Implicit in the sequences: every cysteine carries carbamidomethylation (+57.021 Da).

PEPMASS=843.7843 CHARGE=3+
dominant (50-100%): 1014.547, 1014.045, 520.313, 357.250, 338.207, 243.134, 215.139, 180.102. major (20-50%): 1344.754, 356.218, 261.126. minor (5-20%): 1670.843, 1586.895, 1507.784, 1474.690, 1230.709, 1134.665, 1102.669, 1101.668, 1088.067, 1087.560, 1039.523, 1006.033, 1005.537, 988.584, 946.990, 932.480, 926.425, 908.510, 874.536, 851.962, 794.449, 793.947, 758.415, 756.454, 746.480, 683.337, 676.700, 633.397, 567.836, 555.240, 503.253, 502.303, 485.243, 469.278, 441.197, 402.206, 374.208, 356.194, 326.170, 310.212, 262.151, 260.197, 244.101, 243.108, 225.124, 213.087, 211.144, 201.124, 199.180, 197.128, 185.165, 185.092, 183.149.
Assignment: EILM[Oxidation]PDIDNKNELNQLIYPIK (99%)
Modifications: oxidation on M4 | Formula: C113H185N27O36S | Precursor mass error: +4.5 ppm | Source protein: DUF6985 domain-containing protein (Cthe_2046, A3DH24) | Residues: 89-109 | Organism: Acetivibrio thermocellus | Measured neutral mass: 2528.331 Da | Stretches of unproven order: E1-I2, P5-D8, N9-K10, I20-K21
Peak annotations: int. PI-CO 183.149; int. PD-CO 185.092; int. PI 211.144; int. PD 213.087; a2 215.139; b2-H2O 225.124; int. NQ 243.108; b2 243.134; y2 260.197; int. LM[Oxidation] 261.126; int. PDI 326.170; b3-H2O 338.207; int. LNQ 356.194; b3 356.218; y3 357.250; int. ILM[Oxidation] 374.208; int. PDID 441.197; int. LNQL 469.278; b4-H2O 485.243; y4-H2O 502.303; b4 503.253; y4 520.313; int. PDIDN 555.240; y5 633.397; int. PDIDNK 683.337; y6 746.480; y13++ 793.947; y13++ isotope 794.449; y7 874.536; y8 988.584; y17-NH3++ 1005.537; y17-NH3++ isotope 1006.033; y17++ 1014.045; y17++ isotope 1014.547; y18++ 1087.560; y18++ isotope 1088.067; y9 1101.668; y9 isotope 1102.669; y10 1230.709; y11 1344.754; y13 1586.895

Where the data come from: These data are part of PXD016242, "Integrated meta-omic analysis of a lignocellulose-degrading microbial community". Sample conditions: organism: SEM1b microbial consortium (Ruminiclostridium thermocellum, Coprothermobacter proteolyticus, Methanothermobacter thermautotrophicus and others); material: cells from culture; medium: spruce cellulose medium; time: 13 h. Protease used: trypsin. Instrument and fragmentation method: Q Exactive, HCD.